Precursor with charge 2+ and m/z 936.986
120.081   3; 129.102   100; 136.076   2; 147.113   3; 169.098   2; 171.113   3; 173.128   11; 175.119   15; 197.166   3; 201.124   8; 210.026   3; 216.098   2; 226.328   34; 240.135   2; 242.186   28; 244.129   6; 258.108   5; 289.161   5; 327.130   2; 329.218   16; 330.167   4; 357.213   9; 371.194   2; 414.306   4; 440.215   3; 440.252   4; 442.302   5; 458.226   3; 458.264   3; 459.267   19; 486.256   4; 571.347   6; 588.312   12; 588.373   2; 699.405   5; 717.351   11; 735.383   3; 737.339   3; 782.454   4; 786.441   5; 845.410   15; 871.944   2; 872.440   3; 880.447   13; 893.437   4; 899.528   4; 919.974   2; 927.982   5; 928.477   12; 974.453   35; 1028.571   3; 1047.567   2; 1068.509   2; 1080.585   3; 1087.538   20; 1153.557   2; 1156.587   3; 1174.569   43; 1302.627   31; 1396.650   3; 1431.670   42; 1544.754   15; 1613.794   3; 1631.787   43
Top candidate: LKSIEQSIEQEEGLNR
Estimated probability: 99%
Modified residues: none
Explained intensity: 67%
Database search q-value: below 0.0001
Protein: Syntaxin-1A (Stx1a, P32851)
Position in protein: 93-108
Protein's organism: Rattus norvegicus
Precursor neutral mass: 1871.957 Da
Order not shown by the fragments: G13-L14
Ions assigned: 1631.787 (y14), 1174.569 (y10), 1431.670 (y12), 974.453 (y8), 1302.627 (y11), 242.186 (b2), 1087.538 (y9), 459.267 (y4), 329.218 (b3), 845.410 (y7), 1544.754 (y13), 175.119 (y1), 880.447 (y15++), 928.477 (parent-NH3++), 588.312 (y5), 717.351 (y6), 173.128 (internal SI-CO), 201.124 (internal SI), 571.347 (b5), 927.982 (parent-H2O++), 786.441 (b7), 699.405 (b6), 258.108 (internal EQ), 289.161 (y2), 442.302 (b4), 414.306 (a4), 330.167 (internal SIE), 1028.571 (b9), 458.264 (internal KSIE), 171.113 (internal GL), 458.226 (internal SIEQ), 371.194 (internal IEQ), 216.098 (internal QS)

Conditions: In terms of species, the sample is from Rattus norvegicus. Sample details: strain: Brown Norway; material: visual cortex; treatment: orchiectomy. The proteins underwent trypsin digestion. Instrument for these spectra: Orbitrap Exploris 480.